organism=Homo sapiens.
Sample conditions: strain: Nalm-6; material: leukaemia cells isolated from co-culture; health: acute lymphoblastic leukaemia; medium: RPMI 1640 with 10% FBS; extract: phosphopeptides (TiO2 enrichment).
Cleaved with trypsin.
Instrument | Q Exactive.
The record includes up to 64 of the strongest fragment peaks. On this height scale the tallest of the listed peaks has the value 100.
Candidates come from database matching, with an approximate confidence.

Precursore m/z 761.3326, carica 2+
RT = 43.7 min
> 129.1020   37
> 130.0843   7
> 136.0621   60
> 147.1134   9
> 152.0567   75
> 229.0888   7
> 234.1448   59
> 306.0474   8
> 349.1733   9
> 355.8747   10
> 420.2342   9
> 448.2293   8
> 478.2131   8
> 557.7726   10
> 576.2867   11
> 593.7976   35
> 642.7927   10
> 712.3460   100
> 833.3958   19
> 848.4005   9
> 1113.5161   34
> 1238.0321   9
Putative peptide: S(+79.97)LQHQEQLEDSK 99%
Modifications: phosphorylation on S1
Molecular formula: C59H97N18O27P
Precursor mass error: -0.1 ppm
Explained intensity: 57%
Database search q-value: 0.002
Protein: Protein PIMREG (PIMREG, Q9BSJ6)
Protein positions: 16-27
Species: Homo sapiens
Marked peaks: [(129.1020, "y1-H2O"), (130.0843, "y1-NH3"), (147.1134, "y1"), (234.1448, "y2"), (349.1733, "y3"), (448.2293, "b4-H3PO4"), (478.2131, "y4"), (576.2867, "b5-H3PO4"), (712.3460, "prec-H3PO4^2"), (833.3958, "b7-H3PO4"), (848.4005, "y7"), (1113.5161, "y9")]